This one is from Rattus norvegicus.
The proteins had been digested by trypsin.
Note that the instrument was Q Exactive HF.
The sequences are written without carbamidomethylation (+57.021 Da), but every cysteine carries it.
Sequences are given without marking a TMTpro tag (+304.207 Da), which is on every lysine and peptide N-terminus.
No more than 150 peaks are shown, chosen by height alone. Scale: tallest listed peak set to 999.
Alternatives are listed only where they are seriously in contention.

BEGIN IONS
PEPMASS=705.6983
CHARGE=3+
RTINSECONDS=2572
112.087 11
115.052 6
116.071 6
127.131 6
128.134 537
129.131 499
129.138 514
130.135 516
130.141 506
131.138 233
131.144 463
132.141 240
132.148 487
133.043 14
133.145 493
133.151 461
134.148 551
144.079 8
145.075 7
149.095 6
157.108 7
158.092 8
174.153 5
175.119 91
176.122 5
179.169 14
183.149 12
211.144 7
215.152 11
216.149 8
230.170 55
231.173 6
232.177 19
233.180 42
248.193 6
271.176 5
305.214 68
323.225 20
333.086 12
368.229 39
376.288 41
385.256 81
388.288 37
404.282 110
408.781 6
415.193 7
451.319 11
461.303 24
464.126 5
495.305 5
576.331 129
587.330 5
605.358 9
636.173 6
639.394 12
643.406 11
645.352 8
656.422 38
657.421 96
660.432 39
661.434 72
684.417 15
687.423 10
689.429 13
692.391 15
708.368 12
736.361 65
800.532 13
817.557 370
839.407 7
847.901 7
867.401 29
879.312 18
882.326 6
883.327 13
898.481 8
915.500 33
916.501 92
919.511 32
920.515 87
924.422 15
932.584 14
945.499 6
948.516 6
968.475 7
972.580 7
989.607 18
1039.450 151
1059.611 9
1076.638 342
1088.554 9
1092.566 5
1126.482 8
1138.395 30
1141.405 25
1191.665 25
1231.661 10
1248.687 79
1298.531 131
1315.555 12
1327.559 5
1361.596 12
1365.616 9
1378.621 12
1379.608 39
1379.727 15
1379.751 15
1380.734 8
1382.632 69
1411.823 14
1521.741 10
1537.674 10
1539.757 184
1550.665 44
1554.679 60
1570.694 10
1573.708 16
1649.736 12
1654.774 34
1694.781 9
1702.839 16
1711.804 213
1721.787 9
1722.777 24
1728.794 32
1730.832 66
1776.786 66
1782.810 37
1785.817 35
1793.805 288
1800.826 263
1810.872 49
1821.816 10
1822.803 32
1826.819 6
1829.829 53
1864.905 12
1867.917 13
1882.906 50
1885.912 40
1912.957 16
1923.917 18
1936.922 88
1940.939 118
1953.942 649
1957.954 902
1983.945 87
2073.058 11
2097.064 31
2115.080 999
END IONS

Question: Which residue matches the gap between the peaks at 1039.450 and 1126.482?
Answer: The match is serine (S): gap 87.032, residue mass 87.032.

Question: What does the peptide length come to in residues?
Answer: 14 amino acid residues.

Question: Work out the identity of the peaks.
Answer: 175.119 -> y1 +R, 385.256 -> y3 +PL, 817.557 -> y4 +K, 932.584 -> y5 +D, 989.607 -> y6 +G, 495.305 -> y6++, 1076.638 -> y7 +S, 1191.665 -> y8 +D, 1248.687 -> y9 +G, 1379.727 -> y10 +M, 1539.757 -> y11 +C, 1654.774 -> y12 +D, 1711.804 -> y13 +G, 404.282 -> b1 +V, 461.303 -> b2 +G, 576.331 -> b3 +D, 736.361 -> b4 +C, 867.401 -> b5 +M, 924.422 -> b6 +G, 1039.450 -> b7 +D, 1126.482 -> b8 +S, 1298.531 -> b10 +GD, 1730.832 -> b11 +K, 157.108 -> y1-H2O, 158.092 -> y1-NH3, 271.176 -> y2-NH3, 368.229 -> y3-NH3, 800.532 -> y4-NH3, 972.580 -> y6-NH3, 1059.611 -> y7-NH3, 587.330 -> y8-H2O++, 1231.661 -> y9-NH3, 1521.741 -> y11-H2O, 1694.781 -> y13-NH3, 1810.872 -> b12-NH3, 376.288 -> a1, 708.368 -> a4, 839.407 -> a5, 1702.839 -> a11, 2115.080 -> precursor, 333.086 -> internal GDC, 464.126 -> internal GDCM, 605.358 -> internal GDK, 692.391 -> internal SGDK, 112.087 -> immonium R-NH3, 133.043 -> immonium C(cam), 305.214 -> cleaved tag, 127.131 -> tag reporter, 128.134 -> tag reporter, 129.131 -> tag reporter, 129.138 -> tag reporter, 130.135 -> tag reporter, 130.141 -> tag reporter, 131.138 -> tag reporter, 131.144 -> tag reporter, 132.141 -> tag reporter, 132.148 -> tag reporter, 133.145 -> tag reporter, 133.151 -> tag reporter, 134.148 -> tag reporter, 176.122 -> y1 isotope, 1380.734 -> y10 isotope

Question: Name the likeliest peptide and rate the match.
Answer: VGDCMGDSGDKPLR
Probability: 99%

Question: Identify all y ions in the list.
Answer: y1, y3, y4, y5, y6, y7, y8, y9, y10, y11, y12 and y13.

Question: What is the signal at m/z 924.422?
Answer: The m/z 924.422 peak is b6, meaning the first 6 residues (VGDCMG), charge 1+.

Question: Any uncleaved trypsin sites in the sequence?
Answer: No site was missed.